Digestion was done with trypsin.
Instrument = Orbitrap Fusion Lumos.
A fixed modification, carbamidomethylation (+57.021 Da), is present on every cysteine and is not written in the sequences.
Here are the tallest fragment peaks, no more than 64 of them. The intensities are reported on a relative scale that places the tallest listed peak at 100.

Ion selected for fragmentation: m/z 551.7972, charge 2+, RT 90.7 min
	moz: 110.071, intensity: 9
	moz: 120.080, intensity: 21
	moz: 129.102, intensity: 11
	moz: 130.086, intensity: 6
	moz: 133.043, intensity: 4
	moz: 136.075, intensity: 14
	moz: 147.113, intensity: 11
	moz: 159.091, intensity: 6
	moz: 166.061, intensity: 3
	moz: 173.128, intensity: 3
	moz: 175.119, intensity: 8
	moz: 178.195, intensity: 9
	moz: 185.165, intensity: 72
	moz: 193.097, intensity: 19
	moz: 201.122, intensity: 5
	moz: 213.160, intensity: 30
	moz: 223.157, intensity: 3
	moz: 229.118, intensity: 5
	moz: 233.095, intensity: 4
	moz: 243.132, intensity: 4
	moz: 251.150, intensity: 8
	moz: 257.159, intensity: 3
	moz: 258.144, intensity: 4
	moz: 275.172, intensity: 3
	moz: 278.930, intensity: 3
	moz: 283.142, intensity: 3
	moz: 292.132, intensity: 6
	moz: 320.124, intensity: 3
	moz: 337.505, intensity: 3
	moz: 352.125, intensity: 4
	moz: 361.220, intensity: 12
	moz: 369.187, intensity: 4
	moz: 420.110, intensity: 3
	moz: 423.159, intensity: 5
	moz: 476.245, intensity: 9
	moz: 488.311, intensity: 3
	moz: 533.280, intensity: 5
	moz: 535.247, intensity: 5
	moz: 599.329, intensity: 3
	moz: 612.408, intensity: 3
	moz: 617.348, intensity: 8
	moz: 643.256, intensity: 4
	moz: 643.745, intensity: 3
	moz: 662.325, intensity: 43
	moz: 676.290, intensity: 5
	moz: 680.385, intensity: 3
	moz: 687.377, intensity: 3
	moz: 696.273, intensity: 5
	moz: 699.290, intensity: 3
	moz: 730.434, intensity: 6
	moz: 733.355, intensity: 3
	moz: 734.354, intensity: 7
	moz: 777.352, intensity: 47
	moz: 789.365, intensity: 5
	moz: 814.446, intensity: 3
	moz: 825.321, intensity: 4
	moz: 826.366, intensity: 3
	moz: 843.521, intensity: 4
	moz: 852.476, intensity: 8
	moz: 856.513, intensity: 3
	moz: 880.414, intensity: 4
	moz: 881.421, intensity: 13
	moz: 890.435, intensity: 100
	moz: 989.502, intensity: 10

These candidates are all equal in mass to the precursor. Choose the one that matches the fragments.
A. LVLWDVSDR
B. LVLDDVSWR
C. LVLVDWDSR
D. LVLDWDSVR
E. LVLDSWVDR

LVLDWDSVR, option D. Matching the b and y ions to the spectrum gives 6 for A, 6 for B, 5 for C, 8 for D and 6 for E.

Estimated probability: 99%
Annotated peaks: 175.12 is y1, 361.22 is y3, 476.25 is y4, 662.33 is y5, 777.35 is y6, 890.44 is y7, 989.50 is y8, 213.16 is b2, 257.16 is y2-NH3, 185.17 is a2, 201.12 is LD-CO internal, 229.12 is LD internal, 159.09 is imm. W